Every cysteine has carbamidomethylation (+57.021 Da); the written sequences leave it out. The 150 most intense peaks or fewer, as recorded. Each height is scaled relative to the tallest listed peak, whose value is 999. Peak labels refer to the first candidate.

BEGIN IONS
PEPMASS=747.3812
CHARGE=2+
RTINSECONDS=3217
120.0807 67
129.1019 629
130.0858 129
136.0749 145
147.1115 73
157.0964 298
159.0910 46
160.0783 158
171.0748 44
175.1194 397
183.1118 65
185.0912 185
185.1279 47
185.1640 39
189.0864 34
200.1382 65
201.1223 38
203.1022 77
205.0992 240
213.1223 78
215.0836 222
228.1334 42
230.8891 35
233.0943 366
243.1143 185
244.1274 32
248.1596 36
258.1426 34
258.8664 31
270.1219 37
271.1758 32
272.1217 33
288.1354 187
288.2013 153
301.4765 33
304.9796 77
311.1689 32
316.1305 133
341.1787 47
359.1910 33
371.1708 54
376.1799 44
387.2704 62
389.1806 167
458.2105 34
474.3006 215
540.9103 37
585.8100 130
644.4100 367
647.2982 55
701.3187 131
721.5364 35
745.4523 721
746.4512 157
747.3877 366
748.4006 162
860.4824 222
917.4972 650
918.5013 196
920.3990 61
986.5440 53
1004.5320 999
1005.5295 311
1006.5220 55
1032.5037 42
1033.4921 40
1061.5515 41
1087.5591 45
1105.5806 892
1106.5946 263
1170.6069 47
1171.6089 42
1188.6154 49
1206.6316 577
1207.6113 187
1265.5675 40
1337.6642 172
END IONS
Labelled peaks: 175.12 -> y_1 | 288.20 -> y_2 | 387.27 -> y_3 | 474.30 -> y_4 | 644.41 -> y_6 | 745.45 -> y_7 | 860.48 -> y_8 | 917.50 -> y_9 | 1004.53 -> y_10 | 1105.58 -> y_11 | 1206.63 -> y_12 | 1337.66 -> y_13 | 157.10 -> b_2 | 288.14 -> b_3 | 389.18 -> b_4 | 271.18 -> y_2-NH3 | 1087.56 -> y_11-H2O | 1188.62 -> y_12-H2O | 270.12 -> b_3-H2O | 371.17 -> b_4-H2O | 129.10 -> a_2 | 171.07 -> int. TS-H2O | 183.11 -> int. LS-H2O | 185.09 -> int. TT-H2O | 189.09 -> int. TS | 201.12 -> int. LS | 203.10 -> int. TT | 205.10 -> int. MT-CO | 215.08 -> int. MT-H2O | 233.09 -> int. MT | 258.14 -> int. GLS | 359.19 -> int. TGLS | 746.45 -> y_7 iso1 | 918.50 -> y_9 iso1 | 1005.53 -> y_10 iso1
Potential peptides:
#1 GVMTTSGDTGLSVIR - 99%
Calculated monoisotopic mass: 1492.7555 Da | Bonds covered: 12 of 14 | Taxon: Mus musculus | Neutral mass: 1492.748 Da

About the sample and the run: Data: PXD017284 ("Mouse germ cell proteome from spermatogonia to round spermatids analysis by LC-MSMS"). The sample was taken from Mus musculus. Recorded for this sample: material: male germ cells; fraction: fraction 3. Proteins were digested with trypsin. Instrument: Q Exactive HF; fragmentation: HCD.